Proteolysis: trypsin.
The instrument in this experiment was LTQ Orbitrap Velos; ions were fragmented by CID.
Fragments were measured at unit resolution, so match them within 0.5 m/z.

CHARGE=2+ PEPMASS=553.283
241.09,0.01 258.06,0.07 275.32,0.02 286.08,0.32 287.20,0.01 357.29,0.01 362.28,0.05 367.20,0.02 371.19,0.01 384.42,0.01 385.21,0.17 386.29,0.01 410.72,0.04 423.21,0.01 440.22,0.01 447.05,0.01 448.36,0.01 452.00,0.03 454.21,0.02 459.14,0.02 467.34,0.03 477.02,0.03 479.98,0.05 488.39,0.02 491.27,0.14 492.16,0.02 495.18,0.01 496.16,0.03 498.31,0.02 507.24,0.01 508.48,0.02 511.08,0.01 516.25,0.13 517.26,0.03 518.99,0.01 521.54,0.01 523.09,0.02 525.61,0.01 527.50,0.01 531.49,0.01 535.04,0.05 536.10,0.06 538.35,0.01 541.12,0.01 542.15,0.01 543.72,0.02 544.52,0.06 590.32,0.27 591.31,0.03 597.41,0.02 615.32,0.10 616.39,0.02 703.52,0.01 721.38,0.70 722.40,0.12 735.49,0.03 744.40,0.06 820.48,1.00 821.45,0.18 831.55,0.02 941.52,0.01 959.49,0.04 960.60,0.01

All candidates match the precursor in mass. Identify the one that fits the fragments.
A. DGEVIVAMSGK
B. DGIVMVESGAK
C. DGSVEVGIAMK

B, DGIVMVESGAK.

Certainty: 0.99
Fragment ions:
820.48,y8
721.38,y7
286.08,b3
590.32,y6
821.45,y8 M+1
385.21,b4
491.27,y5
516.25,b5
722.40,y7 M+1
615.32,b6
744.40,b7
544.52,precursor-H2O++
362.28,y4
959.49,b10
410.72,y8++
591.31,y6 M+1
517.26,b5 M+1
467.34,y9++
831.55,b8
616.39,b6 M+1
492.16,y5 M+1
386.29,b4 M+1
960.60,b10 M+1